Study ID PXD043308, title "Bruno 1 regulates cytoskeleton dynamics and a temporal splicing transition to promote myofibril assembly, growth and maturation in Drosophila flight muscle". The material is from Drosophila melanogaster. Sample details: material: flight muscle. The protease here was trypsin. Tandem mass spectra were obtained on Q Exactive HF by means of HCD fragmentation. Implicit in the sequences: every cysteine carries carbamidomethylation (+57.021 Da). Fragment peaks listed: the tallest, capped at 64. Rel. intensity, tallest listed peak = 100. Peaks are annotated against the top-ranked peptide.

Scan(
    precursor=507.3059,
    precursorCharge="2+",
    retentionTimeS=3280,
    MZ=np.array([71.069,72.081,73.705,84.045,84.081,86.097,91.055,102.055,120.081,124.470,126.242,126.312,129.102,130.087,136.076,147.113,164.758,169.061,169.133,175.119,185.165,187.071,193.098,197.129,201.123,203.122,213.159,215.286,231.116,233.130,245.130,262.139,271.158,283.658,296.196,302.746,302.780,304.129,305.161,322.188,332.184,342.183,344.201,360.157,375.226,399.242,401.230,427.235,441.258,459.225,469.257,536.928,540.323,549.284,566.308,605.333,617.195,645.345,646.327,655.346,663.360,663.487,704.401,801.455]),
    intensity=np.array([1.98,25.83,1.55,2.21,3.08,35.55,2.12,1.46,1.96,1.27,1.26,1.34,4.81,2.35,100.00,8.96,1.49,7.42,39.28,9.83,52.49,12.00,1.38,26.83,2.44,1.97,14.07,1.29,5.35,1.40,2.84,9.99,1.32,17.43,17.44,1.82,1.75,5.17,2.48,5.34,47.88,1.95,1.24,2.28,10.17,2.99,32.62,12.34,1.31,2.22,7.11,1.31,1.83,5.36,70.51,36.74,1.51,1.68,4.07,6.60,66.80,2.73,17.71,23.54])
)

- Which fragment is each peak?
  147.113 -> y1; 262.139 -> y2; 375.226 -> y3; 605.333 -> y5; 704.401 -> y6; 801.455 -> y7; 401.230 -> y7 2+; 213.159 -> b2; 129.102 -> y1-H2O; 130.087 -> y1-NH3; 185.165 -> a2; 296.196 -> int(PVV); 344.201 -> int(VML); 360.157 -> int(MLD); 427.235 -> int(PVVM); 459.225 -> int(VMLD); 540.323 -> int(PVVML); 655.346 -> int(PVVMLD); 72.081 -> imm(V); 84.081 -> imm(K-NH3); 86.097 -> imm(L/I)

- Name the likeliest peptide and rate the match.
  * VLPVVMLDK, almost certain